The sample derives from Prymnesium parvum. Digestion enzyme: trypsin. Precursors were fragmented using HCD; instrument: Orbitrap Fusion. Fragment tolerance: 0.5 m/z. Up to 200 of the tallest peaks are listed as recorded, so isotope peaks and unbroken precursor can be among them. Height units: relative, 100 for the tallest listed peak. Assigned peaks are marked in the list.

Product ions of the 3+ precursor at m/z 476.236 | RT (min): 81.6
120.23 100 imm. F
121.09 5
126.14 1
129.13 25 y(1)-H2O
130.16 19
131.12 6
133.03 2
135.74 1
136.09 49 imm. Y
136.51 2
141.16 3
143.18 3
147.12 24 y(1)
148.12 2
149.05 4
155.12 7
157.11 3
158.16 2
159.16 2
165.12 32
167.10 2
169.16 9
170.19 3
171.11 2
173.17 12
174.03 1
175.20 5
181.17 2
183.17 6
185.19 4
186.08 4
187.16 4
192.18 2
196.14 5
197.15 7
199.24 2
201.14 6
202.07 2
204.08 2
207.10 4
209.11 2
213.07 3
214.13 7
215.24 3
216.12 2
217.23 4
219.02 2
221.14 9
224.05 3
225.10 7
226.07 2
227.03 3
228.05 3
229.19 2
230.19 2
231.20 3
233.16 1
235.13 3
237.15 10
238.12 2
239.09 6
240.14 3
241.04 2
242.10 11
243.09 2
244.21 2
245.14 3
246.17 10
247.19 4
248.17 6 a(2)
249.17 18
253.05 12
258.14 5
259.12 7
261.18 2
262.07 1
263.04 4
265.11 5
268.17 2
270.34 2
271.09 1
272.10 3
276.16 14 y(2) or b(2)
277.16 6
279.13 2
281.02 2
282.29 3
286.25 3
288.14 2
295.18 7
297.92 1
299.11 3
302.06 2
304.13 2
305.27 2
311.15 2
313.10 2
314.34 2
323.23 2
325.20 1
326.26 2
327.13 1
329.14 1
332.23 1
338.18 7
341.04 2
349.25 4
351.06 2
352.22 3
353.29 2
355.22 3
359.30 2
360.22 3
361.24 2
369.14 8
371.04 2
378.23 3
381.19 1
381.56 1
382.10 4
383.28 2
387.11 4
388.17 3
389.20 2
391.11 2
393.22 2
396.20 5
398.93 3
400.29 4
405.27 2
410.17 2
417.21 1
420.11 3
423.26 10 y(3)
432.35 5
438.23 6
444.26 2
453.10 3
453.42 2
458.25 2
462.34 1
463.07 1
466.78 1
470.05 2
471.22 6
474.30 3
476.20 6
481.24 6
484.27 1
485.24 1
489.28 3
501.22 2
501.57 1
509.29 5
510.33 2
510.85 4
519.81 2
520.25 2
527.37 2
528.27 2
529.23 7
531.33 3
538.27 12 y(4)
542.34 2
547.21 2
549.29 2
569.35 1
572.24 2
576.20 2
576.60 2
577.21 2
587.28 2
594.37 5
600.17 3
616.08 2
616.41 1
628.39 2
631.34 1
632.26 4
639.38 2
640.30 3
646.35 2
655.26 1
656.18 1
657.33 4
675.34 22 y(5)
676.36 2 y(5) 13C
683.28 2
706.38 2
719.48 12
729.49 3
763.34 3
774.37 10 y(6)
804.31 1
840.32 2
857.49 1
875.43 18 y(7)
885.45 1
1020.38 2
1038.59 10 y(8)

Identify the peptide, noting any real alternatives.
FQLYTVHDFEK, confident

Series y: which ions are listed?
y1, y3, y4, y5, y6, y7 and y8.

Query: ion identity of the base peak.
m/z 120.23 is identified as imm. F, representing the immonium ion of phenylalanine.

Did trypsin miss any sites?
No missed cleavages.